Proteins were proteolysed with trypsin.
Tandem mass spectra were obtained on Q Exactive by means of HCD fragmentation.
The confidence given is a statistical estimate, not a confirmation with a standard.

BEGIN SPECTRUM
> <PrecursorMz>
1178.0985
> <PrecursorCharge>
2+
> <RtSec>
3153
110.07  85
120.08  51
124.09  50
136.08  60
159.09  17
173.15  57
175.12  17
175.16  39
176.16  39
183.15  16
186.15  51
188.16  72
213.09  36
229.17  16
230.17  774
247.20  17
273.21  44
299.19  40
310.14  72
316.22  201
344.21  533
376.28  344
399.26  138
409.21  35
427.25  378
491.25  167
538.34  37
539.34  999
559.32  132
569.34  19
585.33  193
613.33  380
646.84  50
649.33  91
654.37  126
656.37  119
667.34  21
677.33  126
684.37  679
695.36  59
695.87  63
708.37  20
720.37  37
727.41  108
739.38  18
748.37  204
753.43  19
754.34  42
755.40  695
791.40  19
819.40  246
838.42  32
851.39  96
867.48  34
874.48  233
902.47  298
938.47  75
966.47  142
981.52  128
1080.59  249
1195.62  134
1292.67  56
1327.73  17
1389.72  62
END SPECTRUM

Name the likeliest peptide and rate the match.
- [+229.1629]-NM[+15.9949]WAAFPPDVGGNVDYK[+229.1629] (99%)

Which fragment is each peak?
120.08 → imm F
136.08 → imm Y
159.09 → imm W
213.09 → int(PD)
230.17 → whole tag
310.14 → int(PPD)
316.22 → a1
344.21 → b1
376.28 → y1
409.21 → int(PPDV)
427.25 → b2-CH4SO
491.25 → b2
539.34 → y2
613.33 → b3-CH4SO
646.84 → y10 2+
649.33 → a3
654.37 → y3
677.33 → b3
684.37 → b4-CH4SO
695.36 → y11 2+
695.87 → y11 2+ isotope
720.37 → a4
748.37 → b4
753.43 → y4
755.40 → b5-CH4SO
791.40 → a5
819.40 → b5
867.48 → y5
902.47 → b6-CH4SO
938.47 → a6
966.47 → b6
981.52 → y7
1080.59 → y8
1195.62 → y9
1292.67 → y10
1389.72 → y11

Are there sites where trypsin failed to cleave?
Missed cleavages: none.

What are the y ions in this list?
y1, y2, y3, y4, y5, y7, y8, y9, y10 and y11.

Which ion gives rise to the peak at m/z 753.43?
The m/z 753.43 peak is y4, meaning the last 4 residues (VDYK), charge 1+.